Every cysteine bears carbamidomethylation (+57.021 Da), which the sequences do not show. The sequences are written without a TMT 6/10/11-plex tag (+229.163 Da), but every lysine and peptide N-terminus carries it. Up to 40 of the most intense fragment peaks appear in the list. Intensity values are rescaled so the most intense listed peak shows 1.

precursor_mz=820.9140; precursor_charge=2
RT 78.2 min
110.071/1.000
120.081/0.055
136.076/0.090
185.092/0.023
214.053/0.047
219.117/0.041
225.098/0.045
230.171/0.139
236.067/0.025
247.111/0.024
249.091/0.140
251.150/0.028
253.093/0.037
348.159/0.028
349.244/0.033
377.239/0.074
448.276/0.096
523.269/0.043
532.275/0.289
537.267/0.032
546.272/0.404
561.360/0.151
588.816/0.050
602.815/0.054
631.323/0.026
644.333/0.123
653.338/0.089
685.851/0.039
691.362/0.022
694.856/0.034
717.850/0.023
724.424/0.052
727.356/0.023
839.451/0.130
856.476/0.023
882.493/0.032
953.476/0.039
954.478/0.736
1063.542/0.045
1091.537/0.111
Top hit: FALYDDHITM(+15.99)VA 0.99
Modifications: oxidation on M10 | Precursor mass error: +1.0 ppm | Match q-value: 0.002 | Taxon: Synechococcus elongatus | Neutral mass: 1639.813 Da | Termini: one end was not made by the enzyme
Interpreted peaks: b1 (377.239) | b2 (448.276) | b3 (561.360) | b4 (724.424) | b5 (839.451) | b6 (954.478) | b7 (1091.537) | b7^2 (546.272) | b8^2 (602.815) | b9^2 (653.338) | y5-18 (532.275) | b7-18^2 (537.267) | b9-18^2 (644.333) | b10-18^2 (717.850) | a1 (349.244) | a7 (1063.542) | int. M(+15.99)V-28 (219.117) | int. DH-28 (225.098) | int. M(+15.99)V (247.111) | int. TM(+15.99) (249.091) | int. HI (251.150) | int. DH (253.093) | int. TM(+15.99)V (348.159) | imm. H (110.071) | imm. F (120.081) | imm. Y (136.076) | whole tag (230.171)

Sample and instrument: The biological source of the sample is Synechococcus elongatus PCC 7942 = FACHB-805. Pellet and supernatant proteins chloroform-methanol extracted, trypsin digested, TMT labelled and fractionated; nano C18 Reprosil column, 180 min ACN gradient, Orbitrap Fusion Lumos DDA top20 HCD. The sample: strain: PCC 7942; time: dawn; extract: insoluble pellet fraction. Digestion was done with trypsin. The instrument in this experiment was Orbitrap Fusion Lumos; ions were fragmented by HCD.